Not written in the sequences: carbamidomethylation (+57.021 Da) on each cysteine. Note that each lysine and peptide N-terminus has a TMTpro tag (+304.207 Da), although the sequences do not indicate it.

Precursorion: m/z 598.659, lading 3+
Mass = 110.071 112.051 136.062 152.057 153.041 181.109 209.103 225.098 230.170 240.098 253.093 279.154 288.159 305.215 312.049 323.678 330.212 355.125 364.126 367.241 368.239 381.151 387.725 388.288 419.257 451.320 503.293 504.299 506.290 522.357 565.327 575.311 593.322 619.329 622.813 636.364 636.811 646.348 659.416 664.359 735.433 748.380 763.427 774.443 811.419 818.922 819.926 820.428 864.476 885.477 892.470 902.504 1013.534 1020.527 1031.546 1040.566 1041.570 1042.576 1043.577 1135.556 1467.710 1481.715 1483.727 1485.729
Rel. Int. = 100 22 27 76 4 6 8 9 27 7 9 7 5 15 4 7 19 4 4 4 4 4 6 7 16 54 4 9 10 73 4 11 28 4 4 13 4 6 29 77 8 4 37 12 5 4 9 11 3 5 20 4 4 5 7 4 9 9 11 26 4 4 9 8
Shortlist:
1) NSSAVEQDHAK - confident
Calculated monoisotopic mass: 1792.9565 Da
Share of listed intensity explained: 66%
Bond coverage: 10 of 10
Protein match: CDKN2A-interacting protein (CDKN2AIP, Q9NXV6)
Residues: 150-160
Residues the ladder does not order: none
Annotated peaks:
imm. H: 110.071
internal HA-CO: 181.109
internal HA: 209.103
internal DH-CO: 225.098
internal DH: 253.093
whole tag: 305.215
y3²⁺: 330.212
internal QDH: 381.151
y4²⁺: 387.725
b1: 419.257
y1: 451.320
b2: 506.290
y2: 522.357
a3: 565.327
b3-H2O: 575.311
b3: 593.322
a4: 636.364
b9²⁺: 636.811
b4-H2O: 646.348
y3: 659.416
b4: 664.359
a5: 735.433
b5: 763.427
y4: 774.443
a6: 864.476
y5-NH3: 885.477
b6: 892.470
y5: 902.504
y6-H2O: 1013.534
b7: 1020.527
y6: 1031.546
b8: 1135.556

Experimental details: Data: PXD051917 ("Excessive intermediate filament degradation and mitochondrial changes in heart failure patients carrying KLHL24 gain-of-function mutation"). The sample was sourced from Homo sapiens. Digested with trypsin. Spectra from Orbitrap Exploris 480, fragmentation method HCD.